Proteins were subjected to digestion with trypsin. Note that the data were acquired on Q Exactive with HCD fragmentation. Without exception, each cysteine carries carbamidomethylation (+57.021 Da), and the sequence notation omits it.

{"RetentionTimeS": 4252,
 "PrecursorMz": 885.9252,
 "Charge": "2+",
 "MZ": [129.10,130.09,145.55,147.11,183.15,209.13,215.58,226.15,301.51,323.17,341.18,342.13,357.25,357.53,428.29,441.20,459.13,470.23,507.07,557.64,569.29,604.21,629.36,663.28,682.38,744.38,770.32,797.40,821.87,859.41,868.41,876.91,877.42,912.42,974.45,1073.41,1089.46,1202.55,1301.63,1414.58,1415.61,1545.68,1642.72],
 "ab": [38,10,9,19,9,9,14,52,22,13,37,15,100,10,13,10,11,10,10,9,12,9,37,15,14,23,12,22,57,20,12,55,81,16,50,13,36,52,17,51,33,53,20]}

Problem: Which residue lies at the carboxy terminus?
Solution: That is lysine (K).

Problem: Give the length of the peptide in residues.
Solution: It has 17 residues.

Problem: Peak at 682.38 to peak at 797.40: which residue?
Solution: Delta = 115.02; match: aspartate (D) (residue mass 115.03).

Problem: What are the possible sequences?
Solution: KPDEVLDDDDGGSAPLK
Chance of being right: 99%

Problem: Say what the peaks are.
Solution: 129.10 (y1-H2O); 130.09 (y1-NH3); 147.11 (y1); 209.13 (b2-NH3); 226.15 (b2); 323.17 (b3-H2O); 341.18 (b3); 342.13 (internal PDE); 357.25 (y3); 428.29 (y4); 470.23 (b4); 569.29 (b5); 629.36 (y7); 663.28 (b13-H2O 2+); 682.38 (b6); 744.38 (y8); 797.40 (b7); 821.87 (y16 2+); 859.41 (y9); 876.91 (precursor-H2O 2+); 877.42 (precursor-NH3 2+); 912.42 (b8); 974.45 (y10); 1089.46 (y11); 1202.55 (y12); 1301.63 (y13); 1414.58 (b14); 1545.68 (y15); 1642.72 (y16)

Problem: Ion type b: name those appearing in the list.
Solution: b2, b3, b4, b5, b6, b7, b8 and b14.

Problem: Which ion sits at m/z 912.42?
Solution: m/z 912.42 = b8; the first 8 residues (KPDEVLDD), charge 1+.